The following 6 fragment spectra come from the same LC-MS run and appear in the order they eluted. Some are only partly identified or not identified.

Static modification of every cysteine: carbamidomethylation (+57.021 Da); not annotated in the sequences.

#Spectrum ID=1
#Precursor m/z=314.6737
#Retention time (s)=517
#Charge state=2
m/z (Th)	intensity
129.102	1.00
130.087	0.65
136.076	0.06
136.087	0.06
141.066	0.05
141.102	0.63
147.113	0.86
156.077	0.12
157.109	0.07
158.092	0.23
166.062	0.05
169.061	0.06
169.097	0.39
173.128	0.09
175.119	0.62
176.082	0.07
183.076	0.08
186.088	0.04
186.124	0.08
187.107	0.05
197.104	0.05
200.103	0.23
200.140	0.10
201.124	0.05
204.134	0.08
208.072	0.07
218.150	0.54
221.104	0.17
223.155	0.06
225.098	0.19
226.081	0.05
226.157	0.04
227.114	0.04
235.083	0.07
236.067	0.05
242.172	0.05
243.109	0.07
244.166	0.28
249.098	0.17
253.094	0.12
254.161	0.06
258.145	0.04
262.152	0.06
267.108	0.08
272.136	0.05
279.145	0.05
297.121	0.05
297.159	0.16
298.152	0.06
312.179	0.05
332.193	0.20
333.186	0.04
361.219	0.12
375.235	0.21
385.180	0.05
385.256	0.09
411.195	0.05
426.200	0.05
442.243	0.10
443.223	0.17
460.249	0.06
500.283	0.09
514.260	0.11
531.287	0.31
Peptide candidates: unidentified

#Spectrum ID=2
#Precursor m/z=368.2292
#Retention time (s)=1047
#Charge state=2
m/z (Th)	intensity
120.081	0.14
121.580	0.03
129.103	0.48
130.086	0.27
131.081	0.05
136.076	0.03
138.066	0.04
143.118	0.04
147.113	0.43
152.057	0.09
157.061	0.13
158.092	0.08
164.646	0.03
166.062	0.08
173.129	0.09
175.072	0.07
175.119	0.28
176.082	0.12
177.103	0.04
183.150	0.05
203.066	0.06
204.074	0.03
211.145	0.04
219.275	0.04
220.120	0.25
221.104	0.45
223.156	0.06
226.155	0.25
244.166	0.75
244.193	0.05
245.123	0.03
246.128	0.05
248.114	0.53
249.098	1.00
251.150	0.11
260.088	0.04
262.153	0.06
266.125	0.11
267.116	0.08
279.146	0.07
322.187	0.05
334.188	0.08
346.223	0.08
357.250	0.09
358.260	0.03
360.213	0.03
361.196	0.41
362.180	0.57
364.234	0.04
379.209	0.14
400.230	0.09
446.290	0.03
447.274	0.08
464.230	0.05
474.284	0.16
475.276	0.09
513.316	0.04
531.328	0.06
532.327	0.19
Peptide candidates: no reliable match

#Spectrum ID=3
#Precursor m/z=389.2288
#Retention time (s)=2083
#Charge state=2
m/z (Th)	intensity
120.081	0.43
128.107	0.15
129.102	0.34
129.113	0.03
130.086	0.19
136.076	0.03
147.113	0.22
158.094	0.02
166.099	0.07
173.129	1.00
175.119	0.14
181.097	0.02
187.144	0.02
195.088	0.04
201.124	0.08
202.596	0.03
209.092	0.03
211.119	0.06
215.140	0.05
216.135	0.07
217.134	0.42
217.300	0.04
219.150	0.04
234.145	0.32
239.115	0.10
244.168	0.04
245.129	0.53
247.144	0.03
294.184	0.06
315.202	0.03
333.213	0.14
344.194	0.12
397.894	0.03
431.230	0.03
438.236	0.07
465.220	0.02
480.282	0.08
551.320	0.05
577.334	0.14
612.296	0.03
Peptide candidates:
1. TVPFVSK - 85%
Annotated peaks:
173.129  a2+
245.129  int PF
120.081  immonium F
217.134  int PF-CO
129.102  y1-H2O+
234.145  y2+
147.113  y1+
130.086  y1-NH3+
577.334  y5+
333.213  y3+
344.194  int VPF
480.282  y4+
201.124  b2+
216.135  y2-H2O+
219.150  int FV-CO
315.202  y3-H2O+
431.230  int PFVS
247.144  int FV

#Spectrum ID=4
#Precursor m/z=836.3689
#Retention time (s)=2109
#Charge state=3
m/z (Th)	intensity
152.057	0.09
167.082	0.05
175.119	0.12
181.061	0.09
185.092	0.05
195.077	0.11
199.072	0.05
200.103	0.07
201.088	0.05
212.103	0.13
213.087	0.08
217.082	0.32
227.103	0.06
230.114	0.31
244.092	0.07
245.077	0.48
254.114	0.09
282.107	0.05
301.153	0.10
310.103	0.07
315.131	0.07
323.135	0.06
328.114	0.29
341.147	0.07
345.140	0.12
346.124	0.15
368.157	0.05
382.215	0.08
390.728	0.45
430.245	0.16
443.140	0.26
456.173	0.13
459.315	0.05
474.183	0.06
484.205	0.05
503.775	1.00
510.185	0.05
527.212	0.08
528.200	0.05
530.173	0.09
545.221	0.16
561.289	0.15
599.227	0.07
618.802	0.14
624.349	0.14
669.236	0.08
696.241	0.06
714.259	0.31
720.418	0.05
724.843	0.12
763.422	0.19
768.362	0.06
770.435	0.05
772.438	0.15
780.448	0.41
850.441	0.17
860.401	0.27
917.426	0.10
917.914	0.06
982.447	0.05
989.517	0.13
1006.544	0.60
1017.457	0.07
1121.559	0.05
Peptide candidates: no peptide assigned

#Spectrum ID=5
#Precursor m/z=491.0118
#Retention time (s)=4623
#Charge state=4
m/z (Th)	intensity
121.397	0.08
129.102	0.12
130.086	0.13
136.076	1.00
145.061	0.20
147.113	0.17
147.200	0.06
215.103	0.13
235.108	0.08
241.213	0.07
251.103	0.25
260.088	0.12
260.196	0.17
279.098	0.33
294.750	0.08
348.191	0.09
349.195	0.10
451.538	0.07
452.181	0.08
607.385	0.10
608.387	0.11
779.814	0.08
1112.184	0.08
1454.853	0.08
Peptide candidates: not identified

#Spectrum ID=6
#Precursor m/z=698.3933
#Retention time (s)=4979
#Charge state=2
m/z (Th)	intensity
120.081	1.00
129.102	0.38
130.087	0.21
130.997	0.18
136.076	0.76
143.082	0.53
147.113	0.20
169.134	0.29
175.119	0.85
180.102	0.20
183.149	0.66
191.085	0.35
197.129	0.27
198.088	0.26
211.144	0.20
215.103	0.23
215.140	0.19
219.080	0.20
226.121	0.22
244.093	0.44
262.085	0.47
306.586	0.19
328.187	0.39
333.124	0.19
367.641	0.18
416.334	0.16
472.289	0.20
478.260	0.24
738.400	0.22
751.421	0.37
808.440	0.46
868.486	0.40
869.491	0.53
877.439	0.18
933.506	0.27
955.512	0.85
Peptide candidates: no peptide assigned

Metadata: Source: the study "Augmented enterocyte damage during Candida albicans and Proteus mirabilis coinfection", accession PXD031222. Organisms in this study: Candida albicans and Proteus mirabilis HI4320. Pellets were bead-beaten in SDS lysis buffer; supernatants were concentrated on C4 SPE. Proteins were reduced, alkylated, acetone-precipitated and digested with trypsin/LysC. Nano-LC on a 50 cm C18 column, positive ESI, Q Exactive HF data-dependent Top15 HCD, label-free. Experimental condition: strain: HI4320; medium: KBM cell culture medium; treatment: none (unconditioned medium); time: 5 h. Digestion of the proteins employed trypsin. Source instrument: Q Exactive HF.